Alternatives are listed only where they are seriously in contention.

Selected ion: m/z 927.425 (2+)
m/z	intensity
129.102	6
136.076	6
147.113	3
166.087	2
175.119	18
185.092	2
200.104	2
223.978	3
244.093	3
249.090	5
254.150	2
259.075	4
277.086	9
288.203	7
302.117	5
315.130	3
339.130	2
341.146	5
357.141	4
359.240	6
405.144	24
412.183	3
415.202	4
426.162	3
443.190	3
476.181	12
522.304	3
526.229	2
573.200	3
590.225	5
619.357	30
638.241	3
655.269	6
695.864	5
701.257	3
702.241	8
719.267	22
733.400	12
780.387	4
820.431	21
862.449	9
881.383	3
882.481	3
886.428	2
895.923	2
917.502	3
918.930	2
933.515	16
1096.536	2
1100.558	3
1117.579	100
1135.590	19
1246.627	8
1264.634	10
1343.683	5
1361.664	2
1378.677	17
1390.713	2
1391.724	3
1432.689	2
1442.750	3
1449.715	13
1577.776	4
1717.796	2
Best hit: M[Oxidation]EQANEW[Oxidation]LSNPYALR, probability 0.90
Mods: oxidation on M1 and oxidation on W7 | Chemical formula: C80H120N22O27S | Share of listed intensity explained: 82% | Bond coverage: 13 of 14 | From protein: Vinculin (Vinc, O46037) | Protein's organism: Drosophila melanogaster | Measured neutral mass: 1852.835 Da
Labelled peaks: 1117.579 (y9-H2O+), 619.357 (y5+), 405.144 (b3+), 719.267 (b6+), 820.431 (y7+), 1135.590 (y9+), 175.119 (y1+), 1378.677 (y11+), 933.515 (y8+), 1449.715 (y12+), 733.400 (y6+), 476.181 (b4+), 1264.634 (y10+), 277.086 (b2+), 702.241 (b6-NH3+), 1246.627 (y10-H2O+), 288.203 (y2+), 655.269 (b6-CH4SO+), 359.240 (y3+), 136.076 (immonium Y), 341.146 (b3-CH4SO+), 249.090 (a2+), 590.225 (b5+), 259.075 (b2-H2O+), 1577.776 (y13+), 780.387 (y13-H2O++), 443.190 (int EQAN), 573.200 (b5-NH3+), 412.183 (b4-CH4SO+), 701.257 (b6-H2O+), 244.093 (int NE), 315.130 (int ANE), 522.304 (y4+), 200.104 (int QA), 526.229 (b5-CH4SO+), 1432.689 (y12-NH3+)

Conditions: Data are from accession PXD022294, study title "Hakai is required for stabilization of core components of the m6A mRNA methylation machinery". Sample origin: Drosophila melanogaster. Experimental condition: strain: S2R+; material: cells; genotype: control knockdown (lacZ dsRNA). Proteolysis: trypsin. Instrument and fragmentation method: Q Exactive Plus, HCD.